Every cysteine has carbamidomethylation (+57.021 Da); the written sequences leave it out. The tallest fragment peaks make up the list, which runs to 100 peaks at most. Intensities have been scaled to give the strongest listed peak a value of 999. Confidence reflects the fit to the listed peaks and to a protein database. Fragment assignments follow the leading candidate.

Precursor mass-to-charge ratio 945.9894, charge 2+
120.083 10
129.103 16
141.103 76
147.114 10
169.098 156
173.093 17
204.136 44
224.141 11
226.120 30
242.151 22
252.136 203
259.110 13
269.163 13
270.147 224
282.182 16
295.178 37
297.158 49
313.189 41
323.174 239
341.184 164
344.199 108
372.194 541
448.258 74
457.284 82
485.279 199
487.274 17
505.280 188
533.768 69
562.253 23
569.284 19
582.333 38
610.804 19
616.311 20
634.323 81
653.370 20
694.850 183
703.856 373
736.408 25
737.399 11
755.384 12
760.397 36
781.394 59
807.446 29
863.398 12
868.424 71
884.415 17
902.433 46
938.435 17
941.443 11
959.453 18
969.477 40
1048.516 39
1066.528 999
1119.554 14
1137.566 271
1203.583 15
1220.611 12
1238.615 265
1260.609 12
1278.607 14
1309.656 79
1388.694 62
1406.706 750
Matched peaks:
147.11	y1 +K
204.14	y2 +G
448.26	y4 +PF
505.28	y5 +G
634.32	y6 +E
781.39	y7 +F
868.42	y8 +S
969.48	y9 +T
1066.53	y10 +P
533.77	y10++
1137.57	y11 +A
569.28	y11++
1238.62	y12 +T
1309.66	y13 +A
1406.71	y14 +P
703.86	y14++
760.40	y15++ +L
259.11	b2 +[Gln->pyro-Glu]-QF
372.19	b3 +L
485.28	b4 +L
582.33	b5 +P
653.37	b6 +A
129.10	y1-H2O
616.31	y6-H2O
1048.52	y10-H2O
1119.55	y11-H2O
1220.61	y12-H2O
610.80	y12-H2O++
1388.69	y14-H2O
694.85	y14-H2O++
736.41	b7-H2O
737.40	b7-NH3
807.45	b8-H2O
344.20	a3
457.28	a4
141.10	internal PA-CO
169.10	internal PA
173.09	internal AT
252.14	internal PAT-H2O
270.15	internal PAT
282.18	internal LPA
341.18	internal PATA
562.25	internal PTSFE
120.08	immonium F
Match: [Gln->pyro-Glu]-QFLLPATAPTSFEGPFGK 99%
Modifications: cyclisation to pyroglutamate on the N-terminus
Matched intensity: 90%
Bond coverage: 15 of 17
Protein match: Arrestin domain-containing protein 1 (ARRDC1, Q8N5I2)
Protein positions: 89-106
Order taken from the database: Q1-F2, P15-F16

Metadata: The sample analysed here came from Homo sapiens. The fragments were produced by HCD.